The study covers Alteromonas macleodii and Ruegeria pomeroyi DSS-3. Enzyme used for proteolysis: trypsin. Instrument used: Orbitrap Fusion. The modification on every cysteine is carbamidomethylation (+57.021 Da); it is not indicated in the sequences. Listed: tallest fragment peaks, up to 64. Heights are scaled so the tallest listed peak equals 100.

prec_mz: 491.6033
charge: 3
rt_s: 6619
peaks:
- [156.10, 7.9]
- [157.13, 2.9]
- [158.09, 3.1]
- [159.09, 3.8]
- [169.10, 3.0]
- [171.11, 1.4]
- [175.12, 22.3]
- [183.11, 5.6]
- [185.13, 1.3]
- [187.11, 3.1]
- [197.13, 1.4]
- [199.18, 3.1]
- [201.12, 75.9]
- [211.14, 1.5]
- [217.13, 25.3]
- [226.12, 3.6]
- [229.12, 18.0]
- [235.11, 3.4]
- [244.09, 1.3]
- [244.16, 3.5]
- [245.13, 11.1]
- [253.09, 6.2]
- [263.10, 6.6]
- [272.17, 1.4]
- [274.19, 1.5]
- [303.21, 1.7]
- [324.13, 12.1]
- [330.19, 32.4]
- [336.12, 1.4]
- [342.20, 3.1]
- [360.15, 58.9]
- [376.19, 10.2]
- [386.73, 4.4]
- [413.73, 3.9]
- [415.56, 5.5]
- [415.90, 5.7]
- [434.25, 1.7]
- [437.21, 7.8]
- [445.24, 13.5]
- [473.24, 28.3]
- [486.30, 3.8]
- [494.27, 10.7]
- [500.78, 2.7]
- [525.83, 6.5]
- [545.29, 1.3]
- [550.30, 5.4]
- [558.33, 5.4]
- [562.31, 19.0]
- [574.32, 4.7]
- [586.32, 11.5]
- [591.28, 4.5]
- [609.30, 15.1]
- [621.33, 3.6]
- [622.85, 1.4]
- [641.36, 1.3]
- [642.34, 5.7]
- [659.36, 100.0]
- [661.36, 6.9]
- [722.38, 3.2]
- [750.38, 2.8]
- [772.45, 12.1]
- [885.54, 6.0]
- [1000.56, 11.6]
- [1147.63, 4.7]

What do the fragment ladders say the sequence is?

The neutral mass calculated from the precursor m/z 491.6033 and charge 3+ is 1471.788 Da.

We read the y series from the C-terminus, starting from water plus a proton (19.018):
y1 175.12: +156.10 = R
y2 303.21: +128.09 = K
y3 434.25: +131.04 = M
y? 562.31: +128.06 = possibly Q, or A + G
y? 659.36: +97.05 = P
y? 772.45: +113.09 = L/I
y? 885.54: +113.09 = L/I
y? 1000.56: +115.02 = D
y? 1147.63: +147.07 = F
The last y ion falls 325.17 short of MH+, which corresponds to a gap of unknown composition

Starting from a proton (1.007), the b series reads from the N-terminus:
b2 229.12: +228.11 = possibly D + L/I, or E + V, or M + P
b4 473.24: +244.12 = possibly F + P, or L/I + M

Between the cleavages of b 229.12 and y 1147.63, by the precursor mass: 97.05 = P

What the steps support is {228.11}PFDLLP{128.06}MKR; they leave the rest open. L stands for leucine or isoleucine, which have the same mass.

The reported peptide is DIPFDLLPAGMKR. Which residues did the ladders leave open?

228.11: DI, 228.111 by calculation
128.06: AG, 128.059 by calculation
Calculated mass 1471.786 Da; observed 1471.788 Da.

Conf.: 99%
Marked peaks: 158.09 [y1-17]; 169.10 [int PA]; 175.12 [y1]; 201.12 [a2]; 211.14 [int IP]; 217.13 [int PF-28]; 226.12 [int PAG]; 229.12 [b2]; 235.11 [int FD-28]; 245.13 [int PF]; 263.10 [int FD]; 303.21 [y2]; 330.19 [y6^2]; 342.20 [int DLL]; 360.15 [int PFD]; 376.19 [int FDL]; 386.73 [y7^2]; 415.56 [y11^3]; 415.90 [y11^3 M+1]; 434.25 [y3]; 445.24 [a4]; 473.24 [b4]; 500.78 [y9^2]; 545.29 [y5-17]; 562.31 [y5]; 574.32 [y10^2]; 586.32 [int PFDLL]; 622.85 [y11^2]; 642.34 [y6-17]; 659.36 [y6]; 772.45 [y7]; 885.54 [y8]; 1000.56 [y9]; 1147.63 [y10]